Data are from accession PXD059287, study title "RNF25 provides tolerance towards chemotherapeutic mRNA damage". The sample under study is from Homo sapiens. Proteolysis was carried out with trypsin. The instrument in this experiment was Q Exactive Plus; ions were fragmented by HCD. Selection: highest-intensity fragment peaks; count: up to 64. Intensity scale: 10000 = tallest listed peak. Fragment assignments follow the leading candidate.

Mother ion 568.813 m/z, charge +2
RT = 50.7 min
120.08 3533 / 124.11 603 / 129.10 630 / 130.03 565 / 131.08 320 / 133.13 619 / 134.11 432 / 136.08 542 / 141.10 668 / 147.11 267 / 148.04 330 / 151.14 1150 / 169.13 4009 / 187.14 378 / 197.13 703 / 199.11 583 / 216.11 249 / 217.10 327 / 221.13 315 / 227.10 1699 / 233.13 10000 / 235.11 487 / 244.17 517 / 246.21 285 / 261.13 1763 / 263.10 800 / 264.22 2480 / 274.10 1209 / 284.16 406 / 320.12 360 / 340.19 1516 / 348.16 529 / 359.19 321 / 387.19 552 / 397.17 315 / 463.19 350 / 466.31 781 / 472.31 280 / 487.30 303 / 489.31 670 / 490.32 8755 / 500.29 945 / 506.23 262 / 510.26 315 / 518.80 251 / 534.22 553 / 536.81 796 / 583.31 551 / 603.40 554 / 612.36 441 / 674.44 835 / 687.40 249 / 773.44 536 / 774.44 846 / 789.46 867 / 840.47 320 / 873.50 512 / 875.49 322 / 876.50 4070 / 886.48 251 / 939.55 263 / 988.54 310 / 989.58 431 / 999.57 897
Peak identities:
y1 151.14
y2 264.22
y4 490.32
y5 603.40
y6 674.44
y7 789.46
y8 876.50
y9 989.58
b2 261.13
b3 348.16
b4 463.19
b5 534.22
y1-H2O 133.13
y1-NH3 134.11
y2-H2O 246.21
y4-H2O 472.31
b2-CH4SO 197.13
b3-CH4SO 284.16
b6-CH4SO 583.31
a2 233.13
a5 506.23
p-CH4SO 2+ 536.81
int(PE-CO) 199.11
int(PE) 227.10
int(SDA) 274.10
int(IPE) 340.19
int(ISDA) 387.19
Putative peptide: M(+15.99)ISDAIPELK(+4.03)
Posterior probability: 0.99
Also possible: nothing close
Elemental formula: C49H81[2H]4N11O17S
Share of listed intensity explained: 64%
Backbone bonds with an ion: 8 of 9
Observed mass: 1135.611 Da
Order not fixed by the main ion series: P7-E8